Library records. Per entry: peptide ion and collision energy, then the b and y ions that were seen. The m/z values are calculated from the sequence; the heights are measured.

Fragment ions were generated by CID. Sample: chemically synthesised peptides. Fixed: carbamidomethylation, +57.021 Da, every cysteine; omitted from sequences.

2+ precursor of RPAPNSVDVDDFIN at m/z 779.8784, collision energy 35
(246.145,1%) (y2)
(536.294,1%) (b5)
(583.775,8%) (b11²⁺)
(623.326,3%) (b6)
(657.310,42%) (b12²⁺)
(713.852,100%) (b13²⁺)
(722.336,10%) (y6)
(837.421,7%) (b8)
(936.431,8%) (y8)
(1051.517,3%) (b10)
(1166.544,7%) (b11)
(1234.559,1%) (y11)
(1305.596,2%) (y12)
(1313.612,15%) (b12)
(1426.696,2%) (b13)

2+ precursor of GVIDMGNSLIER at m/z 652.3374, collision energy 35
(270.181,9%) (b3)
(304.162,28%) (y2)
(385.208,12%) (b4)
(417.246,36%) (y3)
(460.237,7%) (y8²⁺)
(516.249,39%) (b5)
(517.750,9%) (y9²⁺)
(530.330,16%) (y4)
(573.270,11%) (b6)
(574.292,97%) (y10²⁺)
(617.362,22%) (y5)
(623.827,3%) (y11²⁺)
(687.313,7%) (b7)
(731.405,23%) (y6)
(774.345,6%) (b8)
(788.426,100%) (y7)
(887.429,11%) (b9)
(919.467,35%) (y8)
(1000.513,12%) (b10)
(1034.494,50%) (y9)
(1129.556,6%) (b11)
(1147.578,7%) (y10)

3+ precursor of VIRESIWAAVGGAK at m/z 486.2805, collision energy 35
(147.113,3%) (y1)
(185.134,2%) (b3²⁺)
(213.160,2%) (b2)
(218.150,2%) (y2)
(275.171,4%) (y3)
(287.171,12%) (y7²⁺)
(332.193,30%) (y4)
(349.713,13%) (b6²⁺)
(369.261,6%) (b3)
(380.211,100%) (y8²⁺)
(431.261,37%) (y5)
(436.753,3%) (y9²⁺)
(442.753,49%) (b7²⁺)
(478.272,39%) (b8²⁺)
(480.269,10%) (y10²⁺)
(498.303,5%) (b4)
(502.298,80%) (y6)
(513.790,38%) (b9²⁺)
(563.324,36%) (b10²⁺)
(573.336,78%) (y7)
(585.336,9%) (b5)
(591.835,9%) (b11²⁺)
(620.346,13%) (b12²⁺)
(622.841,13%) (y12²⁺)
(655.864,16%) (b13²⁺)
(679.383,2%) (y13²⁺)
(698.420,75%) (b6)
(759.415,34%) (y8)
(884.499,9%) (b7)
(955.536,3%) (b8)
(1026.573,2%) (b9)

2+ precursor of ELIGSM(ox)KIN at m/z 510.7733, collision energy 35
(243.134,27%) (b2)
(246.145,5%) (y2)
(304.657,2%) (y5²⁺)
(333.168,3%) (y6²⁺)
(356.218,13%) (b3)
(374.240,10%) (y3)
(388.205,6%) (b7²⁺)
(389.710,73%) (y7²⁺)
(413.239,5%) (b4)
(444.747,13%) (b8²⁺)
(446.252,6%) (y8²⁺)
(500.271,13%) (b5)
(521.275,13%) (y4)
(608.307,14%) (y5)
(647.307,6%) (b6)
(665.329,100%) (y6)
(775.402,8%) (b7)
(778.413,25%) (y7)
(888.486,48%) (b8)

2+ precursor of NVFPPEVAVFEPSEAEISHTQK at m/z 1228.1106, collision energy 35
(361.187,1%) (b3)
(458.240,1%) (b4)
(600.310,3%) (y5)
(713.394,2%) (y6)
(783.404,3%) (b7)
(842.437,2%) (y7)
(913.474,10%) (y8)
(950.968,20%) (y17²⁺)
(953.509,5%) (b9)
(999.494,4%) (y18²⁺)
(1042.516,3%) (y9)
(1048.021,100%) (y19²⁺)
(1100.578,2%) (b10)
(1121.555,28%) (y20²⁺)
(1129.548,5%) (y10)
(1155.058,1%) (b21²⁺)
(1171.089,3%) (y21²⁺)
(1355.644,14%) (y12)
(1413.705,4%) (b13)
(1502.712,20%) (y13)
(1542.747,2%) (b14)
(1601.781,5%) (y14)
(1672.818,12%) (y15)
(1771.886,3%) (y16)
(1855.911,1%) (b17)
(1997.981,3%) (y18)

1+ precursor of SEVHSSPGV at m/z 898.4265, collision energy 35
(272.160,1%) (y3)
(359.193,3%) (y4)
(453.209,43%) (b4)
(540.241,34%) (b5)
(583.283,25%) (y6)
(627.273,100%) (b6)
(682.352,42%) (y7)
(724.326,5%) (b7)
(781.348,12%) (b8)

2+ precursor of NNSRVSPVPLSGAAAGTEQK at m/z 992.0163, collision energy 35
(404.214,2%) (y3)
(472.226,7%) (b4)
(505.262,4%) (y4)
(562.283,12%) (y5)
(571.295,7%) (b5)
(576.312,1%) (b11²⁺)
(633.320,16%) (y6)
(640.341,2%) (b13²⁺)
(658.327,13%) (b6)
(704.357,12%) (y7)
(711.378,3%) (b15²⁺)
(739.889,2%) (b16²⁺)
(755.379,3%) (b7)
(775.394,7%) (y8)
(790.413,2%) (b17²⁺)
(832.416,11%) (y9)
(834.457,3%) (y17²⁺)
(854.448,100%) (b8)
(854.934,29%) (b18²⁺)
(877.973,7%) (y18²⁺)
(919.448,25%) (y10)
(934.995,10%) (y19²⁺)
(951.501,7%) (b9)
(1032.532,3%) (y11)
(1064.585,19%) (b10)
(1129.585,93%) (y12)
(1151.617,13%) (b11)
(1208.638,8%) (b12)
(1228.653,1%) (y13)
(1279.675,22%) (b13)
(1325.706,16%) (y14)
(1350.712,24%) (b14)
(1412.738,12%) (y15)
(1421.750,25%) (b15)
(1478.771,7%) (b16)
(1511.806,5%) (y16)
(1579.819,7%) (b17)
(1708.861,21%) (b18)
(1836.920,2%) (b19)

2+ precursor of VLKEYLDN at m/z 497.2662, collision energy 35
(213.160,30%) (b2)
(248.088,17%) (y2)
(317.184,1%) (b5²⁺)
(341.255,4%) (b3)
(361.172,14%) (y3)
(391.190,6%) (y6²⁺)
(431.239,13%) (b7²⁺)
(447.732,51%) (y7²⁺)
(470.297,30%) (b4)
(524.235,6%) (y4)
(633.361,19%) (b5)
(653.278,10%) (y5)
(746.445,43%) (b6)
(781.373,100%) (y6)
(861.472,45%) (b7)
(894.457,14%) (y7)

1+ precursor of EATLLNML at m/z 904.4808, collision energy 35
(302.135,1%) (b3)
(377.185,3%) (y3)
(415.219,4%) (b4)
(490.269,12%) (y4)
(528.303,28%) (b5)
(603.353,9%) (y5)
(642.346,29%) (b6)
(704.401,16%) (y6)
(773.386,100%) (b7)
(775.438,1%) (y7)

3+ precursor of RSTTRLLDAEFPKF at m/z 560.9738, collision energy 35
(294.181,2%) (y2)
(391.234,7%) (y3)
(472.270,33%) (b8²⁺)
(507.788,2%) (b9²⁺)
(538.302,5%) (y4)
(540.292,1%) (y9²⁺)
(572.309,36%) (b10²⁺)
(645.844,100%) (b11²⁺)
(694.370,6%) (b12²⁺)
(738.382,5%) (y6)
(758.418,24%) (b13²⁺)